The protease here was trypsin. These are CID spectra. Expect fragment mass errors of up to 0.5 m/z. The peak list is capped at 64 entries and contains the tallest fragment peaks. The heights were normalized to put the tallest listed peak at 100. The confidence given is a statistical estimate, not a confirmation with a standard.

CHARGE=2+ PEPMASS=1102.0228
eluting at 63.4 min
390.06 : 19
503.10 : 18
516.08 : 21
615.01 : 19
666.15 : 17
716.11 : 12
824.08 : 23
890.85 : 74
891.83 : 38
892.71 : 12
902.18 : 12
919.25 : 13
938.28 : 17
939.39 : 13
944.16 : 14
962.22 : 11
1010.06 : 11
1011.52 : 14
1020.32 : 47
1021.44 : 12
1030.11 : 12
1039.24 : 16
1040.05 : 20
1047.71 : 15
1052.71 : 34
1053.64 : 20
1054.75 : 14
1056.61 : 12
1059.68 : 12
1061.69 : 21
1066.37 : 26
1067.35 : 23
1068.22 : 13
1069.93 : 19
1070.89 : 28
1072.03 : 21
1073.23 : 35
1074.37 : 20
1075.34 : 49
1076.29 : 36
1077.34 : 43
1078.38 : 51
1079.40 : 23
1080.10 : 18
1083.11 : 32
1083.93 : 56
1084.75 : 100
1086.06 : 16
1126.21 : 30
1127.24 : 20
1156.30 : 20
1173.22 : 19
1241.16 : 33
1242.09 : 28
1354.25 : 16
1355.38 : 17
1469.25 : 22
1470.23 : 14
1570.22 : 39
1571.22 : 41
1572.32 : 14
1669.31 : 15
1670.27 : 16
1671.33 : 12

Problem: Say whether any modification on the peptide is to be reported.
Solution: No, nothing to report.

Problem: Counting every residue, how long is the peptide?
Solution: It has 20 residues.

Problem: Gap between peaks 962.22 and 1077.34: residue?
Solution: Gap of 115.12 observed, consistent with residue mass 115.03 for aspartate (D).

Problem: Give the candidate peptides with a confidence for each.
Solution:
  EGSLFVTDLDSTNGTYINEK | secure

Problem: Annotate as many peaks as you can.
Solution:
m/z 390.06: y3+
m/z 503.10: y4+
m/z 516.08: b5-H2O+
m/z 615.01: b6-H2O+
m/z 666.15: y5+
m/z 716.11: b7-H2O+
m/z 824.08: y7+
m/z 938.28: y8+
m/z 944.16: b9-H2O+
m/z 962.22: b9+
m/z 1039.24: y9+
m/z 1077.34: b10+
m/z 1126.21: y10+
m/z 1127.24: y10+ M+1
m/z 1241.16: y11+
m/z 1242.09: y11+ M+1
m/z 1354.25: y12+
m/z 1355.38: y12+ M+1
m/z 1469.25: y13+
m/z 1470.23: y13+ M+1
m/z 1669.31: y15+
m/z 1670.27: y15+ M+1

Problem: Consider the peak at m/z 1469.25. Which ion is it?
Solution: The signal at m/z 1469.25 is annotated y13+: the last 13 residues (DLDSTNGTYINEK), charge 1+.

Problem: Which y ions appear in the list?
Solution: y3, y4, y5, y7, y8, y9, y10, y11, y12, y13 and y15.